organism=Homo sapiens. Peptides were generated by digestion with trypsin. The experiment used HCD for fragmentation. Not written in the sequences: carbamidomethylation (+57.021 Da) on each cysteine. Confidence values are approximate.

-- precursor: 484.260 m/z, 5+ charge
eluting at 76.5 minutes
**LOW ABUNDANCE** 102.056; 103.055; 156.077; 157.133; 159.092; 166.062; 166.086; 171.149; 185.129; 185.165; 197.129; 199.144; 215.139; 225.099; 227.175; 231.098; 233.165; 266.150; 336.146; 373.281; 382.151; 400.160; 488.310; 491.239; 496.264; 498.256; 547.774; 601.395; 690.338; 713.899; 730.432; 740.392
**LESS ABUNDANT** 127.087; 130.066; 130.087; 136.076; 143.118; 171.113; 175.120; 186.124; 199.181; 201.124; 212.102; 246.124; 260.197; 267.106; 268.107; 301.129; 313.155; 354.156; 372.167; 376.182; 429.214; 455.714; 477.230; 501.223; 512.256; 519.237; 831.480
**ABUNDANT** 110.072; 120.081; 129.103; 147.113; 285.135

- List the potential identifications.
  FHSFPNVYHELSKTELDILK
How sure: strong

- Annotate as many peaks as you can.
  120.081 is immonium F | 129.103 is y1-H2O | 285.135 is b2 | 110.072 is immonium H | 147.113 is y1 | 130.087 is y1-NH3 | 136.076 is immonium Y | 372.167 is b3 | 354.156 is b3-H2O | 260.197 is y2 | 199.181 is internal IL-CO | 501.223 is b4-H2O | 519.237 is b4 | 301.129 is internal YH | 212.102 is internal PN | 831.480 is y7 | 267.106 is internal HE | 201.124 is internal LS | 601.395 is y5 | 488.310 is y4 | 373.281 is y3 | 225.099 is internal HS | 730.432 is y6 | 491.239 is a4 | 231.098 is internal TE | 102.056 is immonium E | 227.175 is internal IL

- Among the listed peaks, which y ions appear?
  y1, y2, y3, y4, y5, y6 and y7.

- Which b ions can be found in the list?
  b2, b3 and b4.

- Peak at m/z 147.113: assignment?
  Peak at m/z 147.113, assigned y1: the last residue (K), charge 1+.